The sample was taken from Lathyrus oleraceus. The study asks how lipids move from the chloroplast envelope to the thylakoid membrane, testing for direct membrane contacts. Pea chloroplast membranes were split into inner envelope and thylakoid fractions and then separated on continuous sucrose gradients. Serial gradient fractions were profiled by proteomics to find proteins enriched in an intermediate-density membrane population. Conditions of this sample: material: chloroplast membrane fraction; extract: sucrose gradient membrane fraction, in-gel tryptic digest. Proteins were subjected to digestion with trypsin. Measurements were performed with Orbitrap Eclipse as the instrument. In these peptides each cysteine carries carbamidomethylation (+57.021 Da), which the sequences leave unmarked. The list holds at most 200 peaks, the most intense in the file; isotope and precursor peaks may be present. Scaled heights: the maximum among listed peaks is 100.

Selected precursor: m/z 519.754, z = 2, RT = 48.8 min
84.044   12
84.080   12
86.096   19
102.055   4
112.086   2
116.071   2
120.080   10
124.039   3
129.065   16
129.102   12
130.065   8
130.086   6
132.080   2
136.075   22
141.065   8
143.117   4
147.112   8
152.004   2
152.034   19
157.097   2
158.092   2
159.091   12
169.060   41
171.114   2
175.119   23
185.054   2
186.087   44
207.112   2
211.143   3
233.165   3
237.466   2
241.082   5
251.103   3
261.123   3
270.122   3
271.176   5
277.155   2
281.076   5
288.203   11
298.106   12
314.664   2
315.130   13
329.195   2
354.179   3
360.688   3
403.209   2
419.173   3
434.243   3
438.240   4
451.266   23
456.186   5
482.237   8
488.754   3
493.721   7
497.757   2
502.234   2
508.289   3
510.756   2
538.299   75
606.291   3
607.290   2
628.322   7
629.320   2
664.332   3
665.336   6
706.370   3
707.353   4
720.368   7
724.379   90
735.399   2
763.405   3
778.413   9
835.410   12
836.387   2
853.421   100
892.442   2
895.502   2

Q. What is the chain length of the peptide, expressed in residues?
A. 8 residues long.

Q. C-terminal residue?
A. R = arginine.

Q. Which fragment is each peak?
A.
- 175.119: y1 +R
- 288.203: y2 +L
- 451.266: y3 +Y
- 538.299: y4 +S
- 724.379: y5 +W
- 853.421: y6 +E
- 186.087: b2 +GQ
- 315.130: b3 +E
- 271.176: y2-NH3
- 434.243: y3-NH3
- 706.370: y5-H2O
- 707.353: y5-NH3
- 354.179: y5-NH3^2
- 835.410: y6-H2O
- 836.387: y6-NH3
- 482.237: y7-H2O^2
- 169.060: b2-NH3
- 298.106: b3-NH3
- 158.092: a2
- 251.103: SY internal
- 277.155: YL internal
- 84.044: imm. E-H2O
- 86.096: imm. L/I
- 102.055: imm. E
- 112.086: imm. R-NH3
- 136.075: imm. Y
- 159.091: imm. W

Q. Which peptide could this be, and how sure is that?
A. GQEWSYLR
How sure: 99%
Close rivals: -

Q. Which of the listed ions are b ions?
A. b2 and b3.

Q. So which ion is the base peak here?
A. m/z 853.421: y6, the last 6 residues (EWSYLR), charge 1+.

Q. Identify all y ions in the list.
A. y1, y2, y3, y4, y5 and y6.

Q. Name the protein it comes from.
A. Omega-3 fatty acid desaturase (KIW84_076713, A0A9D4VX86, Pisum sativum), residues 330 to 337 (other genes whose proteins hold it: 1).